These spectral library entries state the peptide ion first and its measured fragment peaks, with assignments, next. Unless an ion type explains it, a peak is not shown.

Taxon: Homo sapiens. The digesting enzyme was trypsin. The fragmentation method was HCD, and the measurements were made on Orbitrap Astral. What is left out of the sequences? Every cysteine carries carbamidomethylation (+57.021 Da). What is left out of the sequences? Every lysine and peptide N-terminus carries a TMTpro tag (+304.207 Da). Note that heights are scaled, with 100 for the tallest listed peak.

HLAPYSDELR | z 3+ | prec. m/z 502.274
950.464 : 2.4% = y(8), 879.421 : 58.0% = y(7), 862.397 : 4.7% = y(7)-17, 782.368 : 19.8% = y(6), 626.391 : 13.5% = b(3), 619.302 : 21.8% = y(5), 555.357 : 14.3% = b(2), 532.271 : 2.8% = y(4), 463.183 : 4.6% = internal-PYSD, 442.273 : 100.0% = b(1)
440.213 : 4.8% = y(7)^2, 417.246 : 8.3% = y(3), 414.278 : 17.5% = a(1), 399.235 : 3.9% = y(3)-18, 362.233 : 5.2% = b(4)^2, 332.109 : 6.5% = internal-SDE, 313.701 : 3.9% = b(3)^2, 305.214 : 7.7% = intact tag, 288.202 : 21.3% = y(2), 278.181 : 21.9% = b(2)^2
261.124 : 2.4% = internal-PY, 245.076 : 2.5% = internal-DE, 233.128 : 21.2% = internal-PY-28, 221.639 : 16.8% = b(1)^2, 175.119 : 19.1% = y(1), 136.075 : 10.2% = imm. Y, 112.087 : 2.6% = imm. R-17, 110.071 : 17.1% = imm. H
Assignment confidence: 99%

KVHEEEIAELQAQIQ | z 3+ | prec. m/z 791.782
1049.064 : 6.5% = b(13)-17^2, 894.007 : 8.7% = b(10)^2, 837.971 : 95.2% = b(9)^2 isotope, 837.467 : 70.3% = b(9)^2, 772.949 : 81.5% = b(8)^2, 737.515 : 6.7% = b(1), 737.427 : 78.2% = b(7)^2, 680.888 : 100.0% = b(6)^2, 616.366 : 41.9% = b(5)^2, 551.842 : 6.0% = b(4)^2
525.193 : 9.5% = internal-HEEE, 487.323 : 12.5% = b(3)^2, 370.207 : 6.1% = y(3)-18, 314.170 : 5.9% = internal-EIA, 313.186 : 13.2% = internal-LQA, 260.160 : 27.0% = y(2), 243.133 : 8.8% = y(2)-17, 242.149 : 20.4% = y(2)-18, 147.076 : 55.1% = y(1), 110.070 : 8.0% = imm. H
Assignment confidence: 99%

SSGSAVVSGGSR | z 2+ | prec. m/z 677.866
963.482 : 83.0% = y(11), 961.525 : 14.8% = b(8)-18, 892.500 : 22.2% = b(7), 876.451 : 26.1% = y(10), 793.437 : 100.0% = b(6), 732.399 : 23.9% = y(8), 694.373 : 64.2% = b(5), 668.857 : 77.9% = p-18^2, 623.330 : 31.9% = b(4), 605.319 : 19.6% = b(4)-18
562.294 : 41.9% = y(6), 463.223 : 26.1% = y(5), 446.196 : 49.3% = y(5)-17, 392.246 : 60.6% = b(1), 376.195 : 23.3% = y(4), 359.167 : 23.6% = y(4)-17, 305.215 : 27.9% = intact tag, 302.145 : 14.0% = y(3)-17, 175.118 : 82.6% = y(1), 158.092 : 22.9% = y(1)-17
112.086 : 21.0% = imm. R-17
Assignment confidence: 99%